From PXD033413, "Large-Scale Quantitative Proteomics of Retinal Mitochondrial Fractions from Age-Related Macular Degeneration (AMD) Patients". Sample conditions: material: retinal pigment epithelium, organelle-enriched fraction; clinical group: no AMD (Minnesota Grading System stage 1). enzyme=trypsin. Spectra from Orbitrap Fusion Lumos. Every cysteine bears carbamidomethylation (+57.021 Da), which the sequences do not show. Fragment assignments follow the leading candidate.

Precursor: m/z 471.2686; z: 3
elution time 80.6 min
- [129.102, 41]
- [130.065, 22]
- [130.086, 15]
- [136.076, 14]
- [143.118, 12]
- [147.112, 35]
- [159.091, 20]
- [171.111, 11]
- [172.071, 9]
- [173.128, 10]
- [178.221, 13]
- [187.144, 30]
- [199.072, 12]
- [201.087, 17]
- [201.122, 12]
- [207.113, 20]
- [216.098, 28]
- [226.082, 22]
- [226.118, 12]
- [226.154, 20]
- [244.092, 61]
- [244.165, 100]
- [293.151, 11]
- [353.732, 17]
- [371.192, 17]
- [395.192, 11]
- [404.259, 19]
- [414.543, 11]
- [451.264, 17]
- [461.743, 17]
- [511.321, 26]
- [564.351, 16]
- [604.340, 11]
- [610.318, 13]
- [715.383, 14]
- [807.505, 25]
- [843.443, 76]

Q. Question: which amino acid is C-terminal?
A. Lysine, i.e. K.

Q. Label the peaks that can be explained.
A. 147.112: y1, 244.165: y2, 353.732: y6^2+, 807.505: y7, 404.259: y7^2+, 511.321: y9^2+, 244.092: b2, 129.102: y1-H2O, 130.086: y1-NH3, 226.154: y2-H2O, 226.082: b2-H2O, 216.098: a2, 451.264: ITHV internal

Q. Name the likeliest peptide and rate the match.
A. NEFTITHVLIPK
Match probability: 99%
Competing matches: none found